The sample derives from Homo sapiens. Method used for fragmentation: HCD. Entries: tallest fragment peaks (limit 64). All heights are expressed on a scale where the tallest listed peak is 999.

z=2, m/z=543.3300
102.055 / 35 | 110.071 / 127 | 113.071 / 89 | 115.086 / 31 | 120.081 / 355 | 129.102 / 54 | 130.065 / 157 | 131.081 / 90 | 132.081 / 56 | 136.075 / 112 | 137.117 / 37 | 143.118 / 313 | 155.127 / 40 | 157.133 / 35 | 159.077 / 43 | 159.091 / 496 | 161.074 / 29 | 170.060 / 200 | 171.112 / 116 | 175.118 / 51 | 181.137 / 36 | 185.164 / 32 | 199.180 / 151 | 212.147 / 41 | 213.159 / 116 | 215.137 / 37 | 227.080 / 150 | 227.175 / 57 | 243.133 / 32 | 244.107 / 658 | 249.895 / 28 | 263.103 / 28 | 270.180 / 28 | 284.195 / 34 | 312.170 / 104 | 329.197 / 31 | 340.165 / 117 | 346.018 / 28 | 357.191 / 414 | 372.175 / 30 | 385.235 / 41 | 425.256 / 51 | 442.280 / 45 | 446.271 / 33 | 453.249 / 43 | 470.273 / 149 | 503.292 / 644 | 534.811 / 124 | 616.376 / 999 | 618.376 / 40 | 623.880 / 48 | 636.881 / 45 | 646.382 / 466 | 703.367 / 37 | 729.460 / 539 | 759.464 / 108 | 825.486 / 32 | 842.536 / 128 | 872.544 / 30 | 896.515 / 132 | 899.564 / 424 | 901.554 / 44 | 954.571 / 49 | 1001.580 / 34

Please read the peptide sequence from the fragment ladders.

The precursor at m/z 543.3300 with charge 2+ has a neutral mass of 1084.645 Da.

y series from the C-terminal end, starting value H2O + H+ (19.018):
y1 175.118: +156.100 = R
y 446.271: +271.153 = an unassigned stretch
y 503.292: +57.021 = G
y 616.376: +113.084 = L/I
y 729.460: +113.084 = L/I
y 842.536: +113.076 = L/I
y 899.564: +57.028 = G
Step from the final y ion to the whole peptide (MH+): 186.09 = W

The b ions, taken from the N-terminus, build up from a proton (1.007):
b2 244.107: +243.100 = a mass that would fit D + Q, or E + N, or G + W
b3 357.191: +113.084 = L/I
b4 470.273: +113.082 = L/I

Putting the steps together: WGLLLG[271.153]R. This is not a full sequence. Mass does not tell L from I, so L stands for either.

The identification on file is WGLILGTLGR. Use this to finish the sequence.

TLG accounts for the 271.153 gap (calc. 271.153).
The peptide's calculated mass is 1084.639 Da.

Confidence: 0.90
Interpreted peaks:
m/z 131.081: internal GT-CO
m/z 143.118: internal GL-CO
m/z 159.077: internal GT
m/z 159.091: imm W
m/z 171.112: internal GL
m/z 175.118: y1
m/z 199.180: internal LI-CO
m/z 215.137: internal TL
m/z 227.175: internal LI
m/z 244.107: b2
m/z 284.195: internal GLI
m/z 329.197: a3
m/z 357.191: b3
m/z 442.280: a4
m/z 446.271: y4
m/z 470.273: b4
m/z 503.292: y5
m/z 534.811: precursor-NH3++
m/z 616.376: y6
m/z 729.460: y7
m/z 842.536: y8
m/z 899.564: y9